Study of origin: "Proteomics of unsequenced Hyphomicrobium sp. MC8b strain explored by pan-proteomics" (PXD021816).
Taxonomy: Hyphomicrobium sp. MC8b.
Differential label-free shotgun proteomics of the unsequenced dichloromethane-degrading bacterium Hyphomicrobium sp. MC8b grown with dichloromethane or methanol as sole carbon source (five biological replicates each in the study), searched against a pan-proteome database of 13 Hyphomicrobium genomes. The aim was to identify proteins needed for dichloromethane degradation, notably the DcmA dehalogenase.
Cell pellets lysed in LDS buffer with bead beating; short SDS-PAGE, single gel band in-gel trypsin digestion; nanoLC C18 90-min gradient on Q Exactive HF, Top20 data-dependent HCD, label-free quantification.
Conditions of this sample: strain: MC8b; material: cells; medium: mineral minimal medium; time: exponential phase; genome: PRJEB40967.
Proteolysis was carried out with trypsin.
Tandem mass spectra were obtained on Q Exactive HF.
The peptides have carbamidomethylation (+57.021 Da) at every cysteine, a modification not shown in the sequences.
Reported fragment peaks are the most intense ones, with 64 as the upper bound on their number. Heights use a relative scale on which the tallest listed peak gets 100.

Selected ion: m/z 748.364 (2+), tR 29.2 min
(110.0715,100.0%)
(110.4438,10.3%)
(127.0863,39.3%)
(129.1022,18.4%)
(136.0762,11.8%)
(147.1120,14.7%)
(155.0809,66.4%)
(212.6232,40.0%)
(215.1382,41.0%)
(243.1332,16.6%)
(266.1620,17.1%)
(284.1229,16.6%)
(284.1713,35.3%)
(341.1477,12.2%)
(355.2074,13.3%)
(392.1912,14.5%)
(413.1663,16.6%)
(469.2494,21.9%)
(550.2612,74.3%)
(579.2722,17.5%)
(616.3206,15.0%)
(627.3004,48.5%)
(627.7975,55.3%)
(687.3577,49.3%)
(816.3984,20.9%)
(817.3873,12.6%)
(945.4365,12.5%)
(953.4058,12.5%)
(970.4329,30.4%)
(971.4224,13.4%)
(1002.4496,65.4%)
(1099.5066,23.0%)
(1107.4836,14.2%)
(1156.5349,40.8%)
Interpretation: IEPGPGEEAFNAHK [almost certain]
Calculated mass: 1494.7103 Da; Bond coverage: 12 of 13; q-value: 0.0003; Protein: Polyphosphate kinase (ppk, N0B869); Measured neutral mass: 1494.713 Da; Order taken from the database: I1-E2
Peak assignments:
ion	m/z
imm. H	110.07
internal PG-CO	127.09
y1-H2O	129.10
y1	147.11
internal PG	155.08
a2	215.14
b2	243.13
y2-H2O	266.16
internal EPG	284.12
y2	284.17
y3	355.21
internal PGEE	413.17
y4	469.25
y10++	550.26
y5	616.32
y12++	627.30
y12++ iso1	627.80
y6	687.36
y7	816.40
y8	945.44
y9	1002.45
y10	1099.51
y11	1156.53